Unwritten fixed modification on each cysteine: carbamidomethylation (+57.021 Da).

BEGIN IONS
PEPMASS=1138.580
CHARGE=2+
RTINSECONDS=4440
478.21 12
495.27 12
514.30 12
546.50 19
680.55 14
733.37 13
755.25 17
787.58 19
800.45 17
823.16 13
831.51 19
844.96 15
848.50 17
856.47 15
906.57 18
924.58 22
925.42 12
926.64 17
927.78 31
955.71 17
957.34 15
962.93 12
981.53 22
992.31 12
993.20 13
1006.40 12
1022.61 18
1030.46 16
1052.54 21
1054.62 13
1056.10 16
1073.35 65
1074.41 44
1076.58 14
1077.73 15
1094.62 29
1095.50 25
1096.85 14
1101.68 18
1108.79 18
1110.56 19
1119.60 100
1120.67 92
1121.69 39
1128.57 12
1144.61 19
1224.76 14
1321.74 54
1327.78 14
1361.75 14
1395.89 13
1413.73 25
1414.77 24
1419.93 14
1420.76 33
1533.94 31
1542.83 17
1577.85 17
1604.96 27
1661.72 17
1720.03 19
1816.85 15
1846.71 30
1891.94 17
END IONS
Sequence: SGFHQAASEHGLVVIAPDTSPR (firm, 99%)
Elemental formula: C99H154N30O32; Theoretical neutral mass: 2275.1345 Da; Matched intensity: 22%; Bond coverage: 11 of 21; From protein: S-formylglutathione hydrolase (ESD, A0A8C0P9F0); Location: 74-95; Taxon: Canis lupus; Order not fixed by the main ion series: S1-F3, S8-E9, G11-L12, P17-R22
Explained peaks: [(856.47, "y_8"), (924.58, "y_18²⁺"), (955.71, "y_9"), (993.20, "y_19²⁺"), (1052.54, "b_10"), (1054.62, "y_10"), (1224.76, "y_12"), (1321.74, "b_13"), (1361.75, "y_13"), (1420.76, "b_14"), (1533.94, "b_15"), (1577.85, "y_15"), (1604.96, "b_16"), (1720.03, "y_17")]

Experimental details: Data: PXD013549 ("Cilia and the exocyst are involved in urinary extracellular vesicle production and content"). Organism(s): Canis lupus familiaris. Conditions of this sample: strain: MDCK; material: extracellular vesicles from conditioned medium; medium: MEM with 5% exosome-depleted FBS; extract: ultracentrifugation pellet, tryptic digest. Digested with trypsin. Source instrument: LTQ Orbitrap Elite. Fragment tolerance: 0.5 m/z.